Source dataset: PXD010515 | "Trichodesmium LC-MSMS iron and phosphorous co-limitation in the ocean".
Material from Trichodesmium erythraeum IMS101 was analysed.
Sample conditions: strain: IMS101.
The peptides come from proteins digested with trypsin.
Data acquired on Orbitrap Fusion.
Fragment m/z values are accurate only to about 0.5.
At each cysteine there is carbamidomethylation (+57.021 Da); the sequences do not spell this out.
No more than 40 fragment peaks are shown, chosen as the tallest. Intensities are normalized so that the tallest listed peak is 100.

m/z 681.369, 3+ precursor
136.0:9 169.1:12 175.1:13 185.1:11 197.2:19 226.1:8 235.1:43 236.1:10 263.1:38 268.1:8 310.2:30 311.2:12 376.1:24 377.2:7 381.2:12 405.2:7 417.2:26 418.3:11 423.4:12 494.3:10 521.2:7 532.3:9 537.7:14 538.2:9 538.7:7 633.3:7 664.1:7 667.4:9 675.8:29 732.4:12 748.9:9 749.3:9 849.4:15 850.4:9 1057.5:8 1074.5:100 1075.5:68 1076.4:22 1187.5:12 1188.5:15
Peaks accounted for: 175.1 y(1), 417.2 y(4), 532.3 y(5), 633.3 y(6), 849.4 y(8), 1074.5 y(10), 537.7 y(10)++, 1187.5 y(11), 748.9 y(14)++, 263.1 b(2), 376.1 b(3), 1057.5 y(10)-NH3, 235.1 a(2), 377.2 b(3) M+1, 850.4 y(8) M+1, 1075.5 y(10) M+1
Candidates, best first:
- DFLVAPVLLPQSETN(deam)GGKR [fairly confident, 95%]
PTMs: deamidation on N15
Monoisotopic mass: 2041.0844 Da
Cleavages seen: 10 of 18
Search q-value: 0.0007
Species: Trichodesmium erythraeum
Neutral mass: 2041.085 Da
Order not fixed by the main ion series: D1-F2, V4-A5, P6-L8, P10-Q11, S12-E13, G16-K18